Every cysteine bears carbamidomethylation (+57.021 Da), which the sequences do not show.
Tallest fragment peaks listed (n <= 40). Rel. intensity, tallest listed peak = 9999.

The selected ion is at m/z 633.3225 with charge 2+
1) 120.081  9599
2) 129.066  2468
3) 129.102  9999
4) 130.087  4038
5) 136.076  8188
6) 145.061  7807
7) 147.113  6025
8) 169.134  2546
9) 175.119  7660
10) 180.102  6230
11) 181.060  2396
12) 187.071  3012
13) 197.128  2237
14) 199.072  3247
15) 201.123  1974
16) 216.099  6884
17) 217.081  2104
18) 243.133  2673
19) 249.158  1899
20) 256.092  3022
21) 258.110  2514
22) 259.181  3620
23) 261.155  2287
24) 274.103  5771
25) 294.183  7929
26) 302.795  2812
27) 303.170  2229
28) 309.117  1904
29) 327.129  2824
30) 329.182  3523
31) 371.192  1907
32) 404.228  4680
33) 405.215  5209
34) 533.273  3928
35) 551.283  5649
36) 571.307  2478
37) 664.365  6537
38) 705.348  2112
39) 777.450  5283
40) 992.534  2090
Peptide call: SGESQLLEQFK
Estimated confidence: 99%
Modifications: none; Chemical formula: C55H88N14O20; Calculated mass: 1264.6299 Da; Share of listed intensity explained: 67%
Ions assigned:
m/z 120.08: imm F
m/z 129.10: y1-H2O
m/z 130.09: y1-NH3
m/z 145.06: b2
m/z 147.11: y1
m/z 187.07: GE internal
m/z 199.07: ES-H2O internal
m/z 216.10: SQ internal
m/z 217.08: ES internal
m/z 243.13: LE internal
m/z 256.09: b3-H2O
m/z 258.11: EQ internal
m/z 274.10: b3
m/z 294.18: y2
m/z 329.18: SQL internal
m/z 371.19: LEQ internal
m/z 404.23: y3-H2O
m/z 405.22: y3-NH3
m/z 533.27: y4-H2O
m/z 551.28: y4
m/z 664.37: y5
m/z 777.45: y6
m/z 992.53: y8

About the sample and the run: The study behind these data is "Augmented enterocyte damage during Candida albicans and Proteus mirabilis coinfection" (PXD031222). The study's record names Candida albicans and Proteus mirabilis HI4320. The sample: strain: HI4320; medium: KBM cell culture medium; treatment: none (unconditioned medium); time: 5 h. Peptides were produced with trypsin as the protease. Source instrument: Q Exactive HF.